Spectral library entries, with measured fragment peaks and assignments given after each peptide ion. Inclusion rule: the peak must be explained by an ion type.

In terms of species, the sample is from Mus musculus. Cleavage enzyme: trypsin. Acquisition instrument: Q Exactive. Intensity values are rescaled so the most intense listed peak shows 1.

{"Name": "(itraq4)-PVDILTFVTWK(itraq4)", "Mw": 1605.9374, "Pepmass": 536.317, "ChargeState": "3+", "peaks": [[120.081, 0.787, "F immonium"], [145.108, 0.119, "intact tag"], [159.092, 0.147, "W immonium"], [201.123, 0.061, "int(VT)"], [221.128, 0.085, "int(TF-28)"], [230.637, 0.048, "y2-17^2"], [249.123, 0.050, "int(TF)"], [291.215, 1.000, "y1"], [341.231, 0.052, "b2"], [456.257, 0.666, "b3"], [460.268, 0.056, "y2-17"], [477.294, 0.582, "y2"], [569.342, 0.623, "b4"], [578.342, 0.644, "y3"], [677.410, 0.153, "y4"], [682.426, 0.354, "b5"], [765.463, 0.724, "b6-18"], [783.474, 0.195, "b6"], [824.479, 0.052, "y5"], [912.532, 0.101, "b7-18"]]}
Confidence: very strong

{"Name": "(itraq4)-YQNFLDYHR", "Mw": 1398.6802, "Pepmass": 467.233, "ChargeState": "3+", "peaks": [[110.071, 0.257, "H immonium"], [120.081, 1.000, "F immonium"], [136.076, 0.252, "Y immonium"], [145.109, 0.225, "intact tag"], [158.092, 0.112, "y1-17"], [175.119, 0.649, "y1"], [280.178, 0.100, "a1"], [295.151, 0.102, "y2-17"], [301.129, 0.095, "int(YH)"], [308.172, 0.220, "b1"], [312.177, 0.170, "y2"], [436.231, 0.251, "b2"], [475.241, 0.434, "y3"], [522.279, 0.139, "a3"], [550.274, 0.684, "b3"], [590.268, 0.420, "y4"], [669.348, 0.103, "a4"], [697.343, 0.095, "b4"], [703.353, 0.143, "y5"]]}
Confidence: very strong

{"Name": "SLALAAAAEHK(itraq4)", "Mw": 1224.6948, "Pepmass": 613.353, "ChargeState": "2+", "peaks": [[110.071, 0.733, "H immonium"], [145.109, 0.889, "intact tag"], [173.128, 0.867, "a2"], [201.123, 0.922, "b2"], [272.160, 0.916, "b3"], [291.214, 1.000, "y1"], [428.274, 0.788, "y2"], [539.305, 0.178, "y3-18"], [557.317, 0.243, "y3"], [628.354, 0.305, "y4"], [699.392, 0.335, "y5"], [770.427, 0.450, "y6"], [841.467, 0.520, "y7"]]}
Confidence: very strong

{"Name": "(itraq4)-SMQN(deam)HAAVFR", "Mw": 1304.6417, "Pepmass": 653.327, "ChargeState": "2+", "peaks": [[110.071, 0.159, "H immonium"], [145.109, 0.375, "intact tag"], [158.092, 0.146, "y1-17"], [175.119, 1.000, "y1"], [232.141, 0.240, "b1"], [305.160, 0.108, "y2-17"], [372.166, 0.199, "b5^2"], [407.685, 0.176, "b6^2"], [443.202, 0.126, "b7^2"], [491.240, 0.103, "b3"], [492.289, 0.110, "y4"], [563.329, 0.164, "y5"], [606.269, 0.345, "b4"], [700.389, 0.754, "y6"], [815.416, 0.152, "y7"], [943.472, 0.161, "y8"], [1074.512, 0.172, "y9"]]}
Confidence: very strong

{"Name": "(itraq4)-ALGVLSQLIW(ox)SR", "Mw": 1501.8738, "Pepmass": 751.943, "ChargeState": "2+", "peaks": [[145.108, 0.437, "intact tag"], [175.119, 0.354, "y1"], [188.151, 0.334, "a1"], [216.146, 0.683, "b1"], [262.151, 0.169, "y2"], [301.236, 0.140, "a2"], [329.183, 0.165, "int(LSQ)"], [329.230, 0.283, "b2"], [386.252, 1.000, "b3"], [447.196, 0.252, "y3-17"], [457.325, 0.399, "a4"], [464.225, 0.147, "y3"], [485.320, 0.681, "b4"], [577.311, 0.152, "y4"], [598.405, 0.234, "b5"], [818.451, 0.169, "y6"], [905.485, 0.689, "y7"], [1018.568, 0.951, "y8"], [1117.635, 0.222, "y9"], [1174.655, 0.911, "y10"], [1287.743, 0.597, "y11"]]}
Confidence: strong

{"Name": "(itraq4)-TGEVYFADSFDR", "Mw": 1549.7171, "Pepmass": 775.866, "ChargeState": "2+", "peaks": [[120.081, 0.175, "F immonium"], [136.076, 0.095, "Y immonium"], [145.109, 0.263, "intact tag"], [158.093, 0.094, "y1-17"], [175.119, 0.797, "y1"], [218.162, 0.276, "a1"], [246.157, 0.316, "b1"], [273.120, 0.161, "y2-17"], [404.227, 0.282, "a3"], [420.188, 0.082, "y3-17"], [432.221, 0.989, "b3"], [503.296, 0.175, "a4"], [524.247, 1.000, "y4"], [531.290, 0.461, "b4"], [639.273, 0.091, "y5"], [666.360, 0.085, "a5"], [694.354, 0.255, "b5"], [710.312, 0.153, "y6"], [841.424, 0.099, "b6"], [857.380, 0.230, "y7"], [1020.443, 0.384, "y8"], [1027.488, 0.068, "b8"], [1119.511, 0.250, "y9"], [1305.576, 0.262, "y11"]]}
Confidence: very strong